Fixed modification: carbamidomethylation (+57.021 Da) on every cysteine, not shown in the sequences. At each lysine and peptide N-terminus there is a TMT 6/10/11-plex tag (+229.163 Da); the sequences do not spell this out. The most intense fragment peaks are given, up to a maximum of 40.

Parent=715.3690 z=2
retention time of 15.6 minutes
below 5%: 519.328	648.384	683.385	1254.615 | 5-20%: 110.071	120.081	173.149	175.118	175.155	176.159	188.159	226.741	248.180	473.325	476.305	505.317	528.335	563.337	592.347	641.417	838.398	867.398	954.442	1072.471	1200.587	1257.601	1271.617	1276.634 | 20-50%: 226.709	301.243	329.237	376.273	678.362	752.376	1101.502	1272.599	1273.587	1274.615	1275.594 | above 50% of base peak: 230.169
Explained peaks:
- 120.081: F immonium
- 230.169: intact tag
- 301.243: a1
- 329.237: b1
- 376.273: y1
- 476.305: b2
- 505.317: y2
- 563.337: b3
- 592.347: y3
- 678.362: b4
- 752.376: y4
- 838.398: b5
- 867.398: y5
- 954.442: y6
- 1101.502: y7
Matches: {"VFSDCSEK": "firm, 99%"}
Calculated monoisotopic mass: 1428.7325 Da; Error: -6.3 ppm; Matched intensity: 51%; Bonds covered: 7 of 7

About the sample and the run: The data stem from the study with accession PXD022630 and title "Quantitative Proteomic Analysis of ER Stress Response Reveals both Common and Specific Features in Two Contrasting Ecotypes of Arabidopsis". Sample origin: Arabidopsis thaliana. Sample details: material: whole seedlings. The digest was prepared with trypsin. Instrument and fragmentation method: Q Exactive, HCD.